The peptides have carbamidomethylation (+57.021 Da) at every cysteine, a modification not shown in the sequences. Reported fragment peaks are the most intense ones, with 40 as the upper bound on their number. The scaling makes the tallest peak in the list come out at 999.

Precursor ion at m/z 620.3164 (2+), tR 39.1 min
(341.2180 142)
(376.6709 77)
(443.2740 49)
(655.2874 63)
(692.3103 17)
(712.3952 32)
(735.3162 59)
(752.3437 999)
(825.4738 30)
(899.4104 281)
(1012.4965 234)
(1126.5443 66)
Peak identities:
y5: 655.2874
y6: 752.3437
y6++: 376.6709
y7: 899.4104
y8: 1012.4965
y9: 1126.5443
b3: 341.2180
y6-NH3: 735.3162
Top candidate: LNLFPGYMER
Estimated probability: 99%
Precursor mass error: +5.2 ppm
Cleavages seen: 5 of 9
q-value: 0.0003

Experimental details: Sample origin: Arabidopsis thaliana. Experimental condition: strain: Col-0; time: 2.5 weeks growth; medium: soil, 16 hour photoperiod. Cleaved with trypsin. Measurements were performed with Q Exactive as the instrument.